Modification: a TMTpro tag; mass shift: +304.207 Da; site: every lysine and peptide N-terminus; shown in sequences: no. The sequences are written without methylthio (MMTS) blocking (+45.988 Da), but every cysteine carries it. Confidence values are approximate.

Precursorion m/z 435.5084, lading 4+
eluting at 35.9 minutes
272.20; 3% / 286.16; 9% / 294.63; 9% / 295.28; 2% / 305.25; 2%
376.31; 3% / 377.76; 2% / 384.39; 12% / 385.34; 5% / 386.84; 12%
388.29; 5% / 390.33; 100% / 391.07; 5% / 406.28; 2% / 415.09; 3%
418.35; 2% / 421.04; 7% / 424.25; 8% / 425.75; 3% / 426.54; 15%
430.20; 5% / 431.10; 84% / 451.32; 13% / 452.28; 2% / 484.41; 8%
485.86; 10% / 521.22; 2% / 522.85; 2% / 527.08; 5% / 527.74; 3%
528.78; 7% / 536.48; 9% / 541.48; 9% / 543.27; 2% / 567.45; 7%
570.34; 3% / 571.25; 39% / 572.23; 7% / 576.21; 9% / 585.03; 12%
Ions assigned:
* 451.32 = y1 +K
* 294.63 = y2++ +H
* 386.84 = y4++ +PS
* 485.86 = y6++ +VV
* 536.48 = y7++ +T
* 585.03 = y8++ +P
* 390.33 = y8+++
* 571.25 = b2 +EH
* 286.16 = b2++
* 484.41 = b6++
* 431.10 = p-H2O++++
* 452.28 = y1 iso1
* 572.23 = b2 iso1
Top hit: EHPTVVPSHK
ID confidence: 0.95
Mods: only the fixed ones
Chemical formula: C66[13C]14H129N17[15N]4O21
Calculated mass: 1738.0023 Da
Precursor error: +1.3 ppm
Bond coverage: 6 of 9
Protein's organism: Homo sapiens
Observed mass: 1738.004 Da

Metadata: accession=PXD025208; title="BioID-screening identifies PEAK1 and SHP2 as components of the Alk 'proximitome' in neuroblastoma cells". The sample under study is from Homo sapiens. Experimental condition: strain: neuroblastoma cell line expressing inducible ALK-BirA*; material: cells; extract: streptavidin pull-down of biotinylated proteins. Digest: trypsin. Tandem mass spectra were obtained on Orbitrap Fusion Lumos by means of CID fragmentation. Expect fragment mass errors of up to 0.5 m/z.